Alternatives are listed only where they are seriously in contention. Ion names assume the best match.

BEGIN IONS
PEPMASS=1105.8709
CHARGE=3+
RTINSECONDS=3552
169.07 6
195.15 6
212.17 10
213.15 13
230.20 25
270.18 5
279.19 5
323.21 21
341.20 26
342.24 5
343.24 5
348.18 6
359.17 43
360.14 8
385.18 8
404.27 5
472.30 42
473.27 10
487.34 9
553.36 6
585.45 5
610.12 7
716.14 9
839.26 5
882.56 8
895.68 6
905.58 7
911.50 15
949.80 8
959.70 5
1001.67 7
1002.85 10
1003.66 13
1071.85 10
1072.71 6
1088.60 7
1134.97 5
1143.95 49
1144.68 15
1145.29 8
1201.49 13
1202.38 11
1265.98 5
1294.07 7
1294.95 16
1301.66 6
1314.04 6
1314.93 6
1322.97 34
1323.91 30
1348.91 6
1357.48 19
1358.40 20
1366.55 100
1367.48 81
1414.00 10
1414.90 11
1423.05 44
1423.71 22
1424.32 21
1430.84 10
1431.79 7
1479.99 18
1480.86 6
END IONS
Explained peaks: 487.34 [y4] | 553.36 [y9^2] | 1430.84 [y12 +LVL] | 716.14 [y12^2] | 895.68 [y15^2 +LMD] | 959.70 [y16^2 +Q] | 1002.85 [y17^2 +S] | 1071.85 [y18^2 +H] | 1143.95 [y20^2 +GS] | 1265.98 [y22^2 +ED] | 1322.97 [y24^2 +GG] | 1366.55 [y25^2 +S] | 911.50 [y25^3] | 1423.05 [y26^2 +I] | 359.17 [b3 +[Acetyl]-STQ] | 472.30 [b4 +L] | 585.45 [b5 +I] | 1088.60 [y9-NH3] | 213.15 [b2-H2O] | 341.20 [b3-H2O] | 1201.49 [y21^2 or y10-NH3] | 360.14 [b3 M+1] | 473.27 [b4 M+1] | 1431.79 [y12 M+1]
Peptide call: [Acetyl]-STQLISGGEDGSHSQLMDLVLTNC[Carbamidomethyl]SRPQSR, 99%
PTMs: acetylation on the N-terminus and carbamidomethylation on C24; Elemental formula: C134H223N43O51S2; Precursor mass error: +8.7 ppm; Intensity explained: 50%; Backbone bonds with an ion: 13 of 29; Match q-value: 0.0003; Protein match: EF-hand domain-containing protein (Tb03.28C22.770, Q57WB1); Protein positions: 2-31; Protein's organism: Trypanosoma brucei

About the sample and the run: Organism: Trypanosoma brucei. Conditions of this sample: strain: procyclic form 29-13; material: mitochondrial extract; extract: streptavidin pulldown of biotinylated proteins; genotype: RESC8-TurboID, RESC14 RNAi. Cleavage enzyme: trypsin. Spectra from Orbitrap Fusion Lumos, fragmentation method HCD. Fragment masses are of low resolution, good to about 0.5 m/z.